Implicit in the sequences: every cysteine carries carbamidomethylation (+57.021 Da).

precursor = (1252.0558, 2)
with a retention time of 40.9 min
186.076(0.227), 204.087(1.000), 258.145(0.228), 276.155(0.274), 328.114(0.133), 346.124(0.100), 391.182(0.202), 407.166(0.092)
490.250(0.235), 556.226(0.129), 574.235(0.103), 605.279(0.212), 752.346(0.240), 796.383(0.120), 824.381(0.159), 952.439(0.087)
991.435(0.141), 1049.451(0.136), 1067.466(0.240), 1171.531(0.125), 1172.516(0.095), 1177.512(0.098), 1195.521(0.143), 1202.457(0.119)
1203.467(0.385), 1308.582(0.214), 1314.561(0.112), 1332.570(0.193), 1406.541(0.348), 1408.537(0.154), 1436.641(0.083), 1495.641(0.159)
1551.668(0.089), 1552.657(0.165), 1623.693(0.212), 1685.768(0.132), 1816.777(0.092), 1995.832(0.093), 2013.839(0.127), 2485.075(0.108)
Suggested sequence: ESEIDLHQDQHYQQFDVDEK
Chance of being right: 0.99
Modifications: none | Elemental formula: C107H155N29O41 | Share of listed intensity explained: 61% | Cleavages seen: 15 of 19 | Source protein: Erythrocyte membrane protein, putative (A0A5K4F7L8) | Protein positions: 1766-1785 | Species: Schistosoma mansoni | Measured neutral mass: 2502.097 Da | Order taken from the database: E1-E3, I4-D5, E19-K20
Assignments: y2-H2O 258.15 | y2 276.16 | b3-H2O 328.11 | b3 346.12 | y3 391.18 | y4 490.25 | b5-H2O 556.23 | b5 574.24 | y5 605.28 | y6 752.35 | a7 796.38 | b7 824.38 | b8 952.44 | y8-NH3 991.44 | b9-H2O 1049.45 | b9 1067.47 | y9 1171.53 | b10-H2O 1177.51 | b10 1195.52 | y10 1308.58 | b11-H2O 1314.56 | b11 1332.57 | y11 1436.64 | b12 1495.64 | y12 1551.67 | b13 1623.69 | y14 1816.78 | b16-H2O 1995.83 | b16 2013.84

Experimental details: Sample source (organism): Schistosoma mansoni. Recorded for this sample: material: esophageal fragment; time: adult, 45 days after mouse infection. Enzyme: trypsin.